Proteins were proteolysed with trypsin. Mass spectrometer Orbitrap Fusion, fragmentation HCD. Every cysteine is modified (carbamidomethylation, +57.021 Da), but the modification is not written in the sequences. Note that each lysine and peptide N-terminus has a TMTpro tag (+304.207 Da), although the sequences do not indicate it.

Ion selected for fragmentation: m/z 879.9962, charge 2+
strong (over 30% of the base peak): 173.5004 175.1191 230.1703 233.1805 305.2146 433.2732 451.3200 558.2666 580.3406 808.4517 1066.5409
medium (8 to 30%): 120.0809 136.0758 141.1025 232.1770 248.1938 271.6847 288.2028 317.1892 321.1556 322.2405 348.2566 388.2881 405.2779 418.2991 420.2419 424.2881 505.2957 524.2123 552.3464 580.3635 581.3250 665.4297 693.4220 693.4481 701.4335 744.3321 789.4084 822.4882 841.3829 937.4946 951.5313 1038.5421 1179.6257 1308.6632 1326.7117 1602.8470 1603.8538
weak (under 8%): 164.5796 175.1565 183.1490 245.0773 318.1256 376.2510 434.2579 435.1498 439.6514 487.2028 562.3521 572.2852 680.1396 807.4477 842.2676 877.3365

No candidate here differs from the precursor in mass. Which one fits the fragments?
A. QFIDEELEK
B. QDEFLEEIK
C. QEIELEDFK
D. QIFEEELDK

A fits best.

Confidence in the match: 90%
Explained peaks:
433.2732,b1
305.2146,cleaved tag
451.3200,y1
808.4517,b4
580.3406,b2
1066.5409,b6
405.2779,a1
937.4946,b5
120.0809,Imm-F
580.3635,y2
693.4481,y3
1179.6257,b7
552.3464,a2
951.5313,y5
665.4297,a3
693.4220,b3
1326.7117,y8
581.3250,y7-H2O++
1308.6632,b8
1038.5421,a6
822.4882,y4
487.2028,int. IDEE
245.0773,int. DE
562.3521,y2-H2O